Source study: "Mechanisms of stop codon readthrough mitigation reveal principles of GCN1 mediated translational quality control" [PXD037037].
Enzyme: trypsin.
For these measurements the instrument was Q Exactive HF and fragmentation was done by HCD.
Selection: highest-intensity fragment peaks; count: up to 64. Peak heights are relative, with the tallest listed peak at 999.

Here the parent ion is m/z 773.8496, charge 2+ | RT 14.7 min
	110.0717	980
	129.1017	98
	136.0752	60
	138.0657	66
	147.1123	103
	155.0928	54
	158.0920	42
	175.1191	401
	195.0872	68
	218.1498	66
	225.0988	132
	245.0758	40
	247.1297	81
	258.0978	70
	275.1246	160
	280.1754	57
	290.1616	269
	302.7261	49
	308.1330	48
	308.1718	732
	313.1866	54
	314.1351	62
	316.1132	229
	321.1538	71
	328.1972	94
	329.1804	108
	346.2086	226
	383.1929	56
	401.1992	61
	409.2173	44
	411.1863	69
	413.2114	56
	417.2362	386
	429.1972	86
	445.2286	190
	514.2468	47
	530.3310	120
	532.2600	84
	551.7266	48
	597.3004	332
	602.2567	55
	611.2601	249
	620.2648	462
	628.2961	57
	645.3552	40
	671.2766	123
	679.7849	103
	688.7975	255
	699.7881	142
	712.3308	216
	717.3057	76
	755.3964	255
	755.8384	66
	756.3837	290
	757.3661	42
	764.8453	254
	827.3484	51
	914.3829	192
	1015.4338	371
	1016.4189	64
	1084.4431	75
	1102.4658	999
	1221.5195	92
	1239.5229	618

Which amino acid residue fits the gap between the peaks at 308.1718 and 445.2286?
The separation is 137.0568, consistent with histidine (H) at residue mass 137.0589.

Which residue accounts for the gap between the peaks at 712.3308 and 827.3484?
The spacing of 115.0176 matches aspartate (D), whose residue mass is 115.0269.

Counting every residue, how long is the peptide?
Length: 14 residues.

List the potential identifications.
LGHHSTSDDSTAYR [almost certain, 99%]

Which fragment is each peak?
175.1191	y1 +R
409.2173	y3 +AY
597.3004	y5 +ST
712.3308	y6 +D
827.3484	y7 +D
914.3829	y8 +S
1015.4338	y9 +T
1102.4658	y10 +S
1239.5229	y11 +H
620.2648	y11^2
688.7975	y12^2 +H
717.3057	y13^2 +G
308.1718	b3 +LGH
445.2286	b4 +H
532.2600	b5 +S
158.0920	y1-17
321.1538	y2-17
1084.4431	y10-18
1221.5195	y11-18
611.2601	y11-18^2
679.7849	y12-18^2
290.1616	b3-18
514.2468	b5-18
280.1754	a3
417.2362	a4
764.8453	parent-18^2
195.0872	internal GH
225.0988	internal HS
247.1297	internal HH-28
275.1246	internal HH
110.0717	imm(H)
136.0752	imm(Y)

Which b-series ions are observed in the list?
b3, b4 and b5.

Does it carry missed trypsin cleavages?
The peptide contains none.

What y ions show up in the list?
y1, y3, y5, y6, y7, y8, y9, y10, y11, y12 and y13.